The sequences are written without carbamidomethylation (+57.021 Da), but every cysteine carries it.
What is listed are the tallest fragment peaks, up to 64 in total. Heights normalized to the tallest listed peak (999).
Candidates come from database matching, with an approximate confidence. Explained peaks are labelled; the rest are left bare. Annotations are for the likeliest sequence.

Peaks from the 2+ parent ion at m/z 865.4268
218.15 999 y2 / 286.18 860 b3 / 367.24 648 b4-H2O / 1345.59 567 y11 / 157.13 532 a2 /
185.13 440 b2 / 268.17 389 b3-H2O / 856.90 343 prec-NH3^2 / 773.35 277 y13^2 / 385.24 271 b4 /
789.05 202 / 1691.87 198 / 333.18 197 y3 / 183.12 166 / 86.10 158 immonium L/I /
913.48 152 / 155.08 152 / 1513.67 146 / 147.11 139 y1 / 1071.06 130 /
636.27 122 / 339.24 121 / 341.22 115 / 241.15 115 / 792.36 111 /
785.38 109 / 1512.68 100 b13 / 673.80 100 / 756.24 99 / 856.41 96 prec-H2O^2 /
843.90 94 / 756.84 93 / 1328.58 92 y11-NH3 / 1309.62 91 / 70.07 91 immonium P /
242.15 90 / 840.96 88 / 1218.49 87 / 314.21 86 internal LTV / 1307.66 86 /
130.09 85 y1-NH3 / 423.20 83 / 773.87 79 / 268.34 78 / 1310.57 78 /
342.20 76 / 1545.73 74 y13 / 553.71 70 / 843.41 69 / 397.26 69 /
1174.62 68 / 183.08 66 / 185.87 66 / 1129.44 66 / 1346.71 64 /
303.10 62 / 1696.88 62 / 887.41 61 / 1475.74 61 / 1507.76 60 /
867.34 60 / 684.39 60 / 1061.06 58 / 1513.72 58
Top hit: ALTVPELTQQM(+15.99)FDAK plus a sodium ion in place of a proton (+21.982 Da), site not determined [0.40]
Neutral mass: 1728.839 Da

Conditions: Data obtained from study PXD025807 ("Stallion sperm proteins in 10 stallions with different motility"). The biological source of the sample is Equus caballus. Sample conditions: material: spermatozoa; method: reversed-phase UHPLC, positive ESI, Q-TOF, auto MS/MS, label-free. The proteins were cleaved with trypsin. The peptide ions were fragmented by CID.